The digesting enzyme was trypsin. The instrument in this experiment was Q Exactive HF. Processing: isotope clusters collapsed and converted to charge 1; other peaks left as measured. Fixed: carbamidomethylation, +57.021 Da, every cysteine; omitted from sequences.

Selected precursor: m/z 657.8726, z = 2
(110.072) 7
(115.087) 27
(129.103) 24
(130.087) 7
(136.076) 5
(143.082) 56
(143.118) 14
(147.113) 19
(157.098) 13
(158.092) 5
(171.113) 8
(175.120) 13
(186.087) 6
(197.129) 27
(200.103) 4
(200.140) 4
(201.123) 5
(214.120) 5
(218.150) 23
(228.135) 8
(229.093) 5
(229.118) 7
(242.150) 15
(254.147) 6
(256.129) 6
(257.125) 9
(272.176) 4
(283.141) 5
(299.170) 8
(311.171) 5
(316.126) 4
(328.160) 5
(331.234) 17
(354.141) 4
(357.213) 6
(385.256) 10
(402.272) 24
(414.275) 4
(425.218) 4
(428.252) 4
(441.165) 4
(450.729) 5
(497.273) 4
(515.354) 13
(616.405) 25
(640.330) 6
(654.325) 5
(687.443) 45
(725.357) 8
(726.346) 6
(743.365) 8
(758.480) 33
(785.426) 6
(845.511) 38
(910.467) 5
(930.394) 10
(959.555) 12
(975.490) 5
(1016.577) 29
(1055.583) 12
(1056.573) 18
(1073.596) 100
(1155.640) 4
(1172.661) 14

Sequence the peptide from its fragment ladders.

The precursor ion at m/z 657.8726 carries charge 2+, so its neutral mass is 1313.731 Da.

y ions read from the C-terminal end; the starting point is water plus a proton (19.018):
y1 147.113: +128.095 = K
y2 218.150: +71.037 = A
y3 331.234: +113.084 = L/I
y4 402.272: +71.038 = A
y5 515.354: +113.082 = L/I
y6 616.405: +101.051 = T
y7 687.443: +71.038 = A
y8 758.480: +71.037 = A
y9 845.511: +87.031 = S
y10 959.555: +114.044 = N
y11 1016.577: +57.022 = G
y12 1073.596: +57.019 = G
y13 1172.661: +99.065 = V
What is left from the last y ion to MH+: 142.08 = tentatively A + A

b ladder, read from the N-terminal end, beginning with a proton (1.007):
b2 143.082: +142.075 = tentatively A + A
b3 242.150: +99.068 = V
b4 299.170: +57.020 = G

So far the sequence reads <142.075>VGGNSAATLALAK, with masses in place of the unread parts. Mass does not tell L from I, so L stands for either.

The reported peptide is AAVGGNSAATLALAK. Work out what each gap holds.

Gap 142.075 -> AA (142.074)
The whole peptide comes to 1313.730 Da, against 1313.731 measured.

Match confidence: confident, 99%
Peak assignments: 115.087 a2, 129.103 y1-18, 130.087 y1-17, 143.082 b2, 143.118 internal-AV-28, 147.113 y1, 157.098 internal-VG, 171.113 internal-AV, 200.140 y2-18, 201.123 y2-17, 214.120 internal-VGG, 218.150 y2, 228.135 internal-AVG, 229.093 internal-GGN, 242.150 b3, 299.170 b4, 316.126 internal-GGNS, 328.160 internal-VGGN, 331.234 y3, 357.213 internal-AATL, 402.272 y4, 515.354 y5, 616.405 y6, 687.443 y7, 758.480 y8, 845.511 y9, 959.555 y10, 1016.577 y11, 1055.583 y12-18, 1056.573 y12-17, 1073.596 y12, 1155.640 y13-17, 1172.661 y13